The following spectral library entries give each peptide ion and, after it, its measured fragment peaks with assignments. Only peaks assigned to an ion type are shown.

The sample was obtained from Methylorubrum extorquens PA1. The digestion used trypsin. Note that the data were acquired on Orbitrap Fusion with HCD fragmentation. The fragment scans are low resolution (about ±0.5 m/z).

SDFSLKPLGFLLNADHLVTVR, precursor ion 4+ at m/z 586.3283
120.15 57 F immonium
157.06 28 y1-H2O
175.17 24 y1
203.05 14 b2
362.74 19 y6++
375.16 7 y3
388.30 14 b7++
456.03 15 y8++
474.15 10 y4
513.00 45 y9++
555.91 13 y15+++
569.37 49 y10++
598.50 11 y16+++
626.08 36 y11++
699.58 10 y12++
714.55 44 y19+++
724.36 19 y6
728.33 16 y13++
752.79 21 b14++ or y20+++
833.32 100 y15++
910.54 10 y8
945.62 8 b9
1024.60 18 y9
1025.58 12 y9 13C
1137.57 9 y10
Chance of being right: 99%

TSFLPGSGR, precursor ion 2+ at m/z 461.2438
120.15 73 F immonium
157.14 6 y1-H2O
171.11 4 b2-H2O
175.14 11 y1
189.09 8 b2
237.12 11 y5++
318.09 38 b3-H2O
336.19 13 b3
376.27 5 y4
455.29 3 y5-H2O
473.26 100 y5
474.21 14 y5 13C
569.36 5 y6-NH3
586.36 15 y6
733.60 9 y7
Chance of being right: 99%

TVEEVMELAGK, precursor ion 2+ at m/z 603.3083
173.10 100 a2
183.08 4 b2-H2O
201.10 43 b2
204.16 12 y2
275.11 7 y3
312.14 3 b3-H2O
330.15 7 b3
374.17 8 y7++
388.20 18 y4
517.28 10 y5
540.30 3 b5-H2O
648.51 19 y6
649.46 2 y6 13C
747.47 18 y7
748.61 6 y7 13C
818.50 4 b7
876.50 21 y8
1005.56 48 y9
1006.50 11 y9 13C
Chance of being right: 99%

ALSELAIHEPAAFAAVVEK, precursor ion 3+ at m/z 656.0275
120.12 21 F immonium
129.14 5 y1-H2O
147.17 5 y1
157.09 100 a2
185.14 40 b2
254.15 4 b3-H2O
258.09 8 y2-H2O or b5++
272.19 9 b3
276.15 10 y2
375.22 10 y3
401.23 14 b4
402.13 4 b4 13C
474.41 8 y4
501.72 13 y10++
514.37 4 b5
545.37 14 y5
546.23 5 y5 13C
616.39 13 y6
635.10 26 y12++
727.23 18 y14++
763.58 13 y7
834.55 8 y8
891.49 22 y17++
948.00 5 y18++
1002.64 40 y10
1003.58 28 y10 13C
1131.73 15 y11
1268.68 8 y12
Chance of being right: 99%